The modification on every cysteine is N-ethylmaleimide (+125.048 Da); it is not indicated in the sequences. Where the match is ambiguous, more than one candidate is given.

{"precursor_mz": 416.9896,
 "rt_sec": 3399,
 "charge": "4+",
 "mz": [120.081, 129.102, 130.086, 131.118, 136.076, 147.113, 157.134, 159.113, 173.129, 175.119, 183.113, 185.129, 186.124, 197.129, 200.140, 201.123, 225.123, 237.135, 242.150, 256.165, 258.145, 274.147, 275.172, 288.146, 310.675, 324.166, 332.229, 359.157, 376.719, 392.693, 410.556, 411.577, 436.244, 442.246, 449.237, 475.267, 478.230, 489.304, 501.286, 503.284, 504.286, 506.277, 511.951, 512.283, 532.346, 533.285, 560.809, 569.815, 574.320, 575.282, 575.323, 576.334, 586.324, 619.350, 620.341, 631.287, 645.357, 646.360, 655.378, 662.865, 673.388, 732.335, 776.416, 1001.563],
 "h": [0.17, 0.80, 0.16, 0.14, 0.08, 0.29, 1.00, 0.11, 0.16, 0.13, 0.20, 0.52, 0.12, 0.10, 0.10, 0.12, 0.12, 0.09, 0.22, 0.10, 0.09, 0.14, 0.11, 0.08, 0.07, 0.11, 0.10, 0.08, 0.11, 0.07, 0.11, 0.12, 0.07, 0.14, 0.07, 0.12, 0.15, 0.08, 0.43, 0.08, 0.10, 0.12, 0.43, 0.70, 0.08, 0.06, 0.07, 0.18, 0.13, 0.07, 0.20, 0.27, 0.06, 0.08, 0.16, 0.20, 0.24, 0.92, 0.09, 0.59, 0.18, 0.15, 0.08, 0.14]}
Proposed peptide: IQVSVHPKDESLGKK
Conf.: 0.99
Monoisotopic mass: 1663.9257 Da
Precursor error: +2.1 ppm
Matched intensity: 31%
Bond coverage: 9 of 14
Taxon: Drosophila melanogaster
Precursor neutral mass: 1663.929 Da
Order not shown by the fragments: I1-Q2, P7-K8, D9-E10, S11-L12, G13-K14
Ions assigned: 129.102 y(1)-H2O, 130.086 y(1)-NH3, 147.113 y(1), 225.123 b(2)-NH3, 242.150 b(2), 258.145 SLG internal, 324.166 SVH internal, 332.229 y(3), 442.246 y(12)^3, 475.267 y(13)^3, 501.286 y(9)^2, 532.346 y(5), 560.809 y(10)-H2O^2, 569.815 y(10)^2, 619.350 y(11)^2, 662.865 y(12)^2, 776.416 y(7), 1001.563 y(9)

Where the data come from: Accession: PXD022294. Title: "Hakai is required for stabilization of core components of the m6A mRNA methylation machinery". Species of origin: Drosophila melanogaster. Experimental condition: strain: S2R+; material: cells; genotype: control knockdown (lacZ dsRNA). Digestion was done with trypsin. Fragment spectra were generated by HCD and measured on Q Exactive Plus.